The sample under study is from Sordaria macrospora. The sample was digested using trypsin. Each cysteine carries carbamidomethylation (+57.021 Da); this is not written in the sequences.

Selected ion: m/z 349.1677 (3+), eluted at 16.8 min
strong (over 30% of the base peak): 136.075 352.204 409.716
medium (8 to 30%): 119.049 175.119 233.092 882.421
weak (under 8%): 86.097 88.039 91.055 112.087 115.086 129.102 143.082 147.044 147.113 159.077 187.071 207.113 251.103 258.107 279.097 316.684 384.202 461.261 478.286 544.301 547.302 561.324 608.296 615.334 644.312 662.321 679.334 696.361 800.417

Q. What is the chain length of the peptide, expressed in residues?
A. 8 amino acid residues.

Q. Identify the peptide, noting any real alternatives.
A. YDAAM(ox)FRR
Estimated confidence: 99%

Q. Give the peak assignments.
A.
175.119: y1
478.286: y3
696.361: y5
384.202: y6++
882.421: y7
279.097: b2
461.261: y3-NH3
561.324: y4-CH4SO
608.296: y4-NH3
679.334: y5-NH3
352.204: y6-CH4SO++
251.103: a2
115.086: internal-AA-CO
143.082: internal-AA
159.077: internal-DA-CO
187.071: internal-DA
258.107: internal-DAA
88.039: immonium D
112.087: immonium R-NH3
136.075: immonium Y

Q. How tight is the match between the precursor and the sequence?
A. Using the theoretical m/z of 349.1676, one obtains an error of +0.2 ppm.